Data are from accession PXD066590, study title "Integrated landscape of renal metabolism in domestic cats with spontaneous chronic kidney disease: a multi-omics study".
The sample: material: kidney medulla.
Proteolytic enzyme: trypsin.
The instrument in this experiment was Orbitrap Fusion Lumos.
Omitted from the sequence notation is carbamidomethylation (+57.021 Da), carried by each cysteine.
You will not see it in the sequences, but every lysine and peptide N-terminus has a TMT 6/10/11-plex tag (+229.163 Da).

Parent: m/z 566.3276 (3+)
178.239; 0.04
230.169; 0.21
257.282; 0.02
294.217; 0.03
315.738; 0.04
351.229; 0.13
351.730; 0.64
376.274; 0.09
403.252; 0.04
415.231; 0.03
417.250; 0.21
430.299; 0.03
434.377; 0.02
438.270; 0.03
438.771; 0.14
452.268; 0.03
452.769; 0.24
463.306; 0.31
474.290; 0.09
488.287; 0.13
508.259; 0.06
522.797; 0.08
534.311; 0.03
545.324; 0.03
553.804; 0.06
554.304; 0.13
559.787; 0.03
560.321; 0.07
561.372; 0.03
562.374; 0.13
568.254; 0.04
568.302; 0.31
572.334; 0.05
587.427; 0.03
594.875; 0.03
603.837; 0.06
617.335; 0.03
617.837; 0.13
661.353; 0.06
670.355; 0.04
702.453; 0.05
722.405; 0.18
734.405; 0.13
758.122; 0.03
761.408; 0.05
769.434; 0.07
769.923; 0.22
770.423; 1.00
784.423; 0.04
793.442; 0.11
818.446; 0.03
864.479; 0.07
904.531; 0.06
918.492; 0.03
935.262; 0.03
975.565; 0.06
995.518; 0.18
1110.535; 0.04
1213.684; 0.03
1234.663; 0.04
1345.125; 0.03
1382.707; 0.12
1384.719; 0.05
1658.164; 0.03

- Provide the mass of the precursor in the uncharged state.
  With 1.00728 as the proton mass, (m/z − 1.00728) × 3 = 1695.961 Da.

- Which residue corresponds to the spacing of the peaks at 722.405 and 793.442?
  The spacing comes out at 71.037. That corresponds to alanine (A), residue mass 71.037.

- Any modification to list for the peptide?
  No, there is none to report.

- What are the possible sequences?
  KDMAACVSK (0.99)

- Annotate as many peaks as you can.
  {"351.730": "b2 2+", "463.306": "y2", "568.302": "b6 2+", "452.769": "b4 2+", "230.169": "cleaved tag", "417.250": "b3 2+", "722.405": "y4", "995.518": "y7", "617.837": "b7 2+", "562.374": "y3", "488.287": "b5 2+", "793.442": "y5", "376.274": "y1", "560.321": "prec-H2O 3+", "864.479": "y6", "904.531": "b4", "975.565": "b5", "661.353": "b8 2+", "702.453": "b2", "1234.663": "b7", "294.217": "b1 2+", "587.427": "b1", "559.787": "b6-NH3 2+"}

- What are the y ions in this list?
  y1, y2, y3, y4, y5, y6 and y7.

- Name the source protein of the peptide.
  Serotransferrin (TF, A0ABI7XZV6), residues 620 to 628.

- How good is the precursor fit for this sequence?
  m/z (calc) = 566.3280; error = -0.6 ppm.